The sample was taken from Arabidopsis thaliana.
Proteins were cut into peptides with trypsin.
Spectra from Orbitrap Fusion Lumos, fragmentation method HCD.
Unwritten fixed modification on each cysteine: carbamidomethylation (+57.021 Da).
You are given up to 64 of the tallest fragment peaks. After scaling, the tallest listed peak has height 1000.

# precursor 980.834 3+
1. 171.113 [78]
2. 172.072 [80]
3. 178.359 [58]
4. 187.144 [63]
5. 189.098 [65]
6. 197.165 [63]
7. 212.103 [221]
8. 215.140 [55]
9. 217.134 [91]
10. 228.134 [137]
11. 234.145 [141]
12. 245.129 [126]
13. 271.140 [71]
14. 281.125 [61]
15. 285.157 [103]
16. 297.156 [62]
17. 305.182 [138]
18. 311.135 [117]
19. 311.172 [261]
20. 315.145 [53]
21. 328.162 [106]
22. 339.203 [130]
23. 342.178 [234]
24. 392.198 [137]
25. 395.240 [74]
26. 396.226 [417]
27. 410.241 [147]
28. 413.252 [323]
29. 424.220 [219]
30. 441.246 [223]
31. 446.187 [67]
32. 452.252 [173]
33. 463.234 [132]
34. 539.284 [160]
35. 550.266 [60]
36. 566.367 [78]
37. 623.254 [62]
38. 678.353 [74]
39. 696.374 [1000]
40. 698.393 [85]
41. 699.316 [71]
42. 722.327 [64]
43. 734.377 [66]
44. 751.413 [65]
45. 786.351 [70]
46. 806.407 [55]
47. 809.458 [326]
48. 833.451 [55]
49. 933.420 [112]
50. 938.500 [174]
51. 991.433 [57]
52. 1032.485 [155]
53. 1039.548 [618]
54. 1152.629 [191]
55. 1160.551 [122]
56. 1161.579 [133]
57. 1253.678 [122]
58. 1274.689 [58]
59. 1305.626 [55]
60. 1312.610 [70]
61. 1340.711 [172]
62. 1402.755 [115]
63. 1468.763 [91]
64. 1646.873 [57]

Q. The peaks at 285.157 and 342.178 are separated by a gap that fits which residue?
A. The residue matching the gap of 57.021 is glycine (G), residue mass 57.021.

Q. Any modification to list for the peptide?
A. No, none.

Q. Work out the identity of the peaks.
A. y(2) +SK at 234.145, y(3) +A at 305.182, y(4) +F at 452.252, y(6) +PF at 696.374, y(7) +L at 809.458, y(8) +E at 938.500, y(9) +T at 1039.548, y(10) +I at 1152.629, y(11) +T at 1253.678, y(12) +S at 1340.711, y(13) +Q at 1468.763, b(2) +GL at 171.113, b(3) +N at 285.157, b(4) +G at 342.178, b(5) +V at 441.246, b(8) +PNV at 751.413, y(7)-H2O(2+) at 396.226, b(5)-NH3 at 424.220, b(9)-NH3 at 833.451, a(5) at 413.252, int NG at 172.072, int TI-CO at 187.144, int PN at 212.103, int TI at 215.140, int PF-CO at 217.134, int LN at 228.134, int PF at 245.129, int NGV at 271.140, int VPN at 311.172, int PFF at 392.198, int VPNV at 410.241, int PFFA at 463.234, int PNVVE at 539.284, int PFFAS at 550.266, int PNVVEC at 699.316

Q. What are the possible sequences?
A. {"GLNGVPNVVECSFVQSTITELPFFASK": 0.99}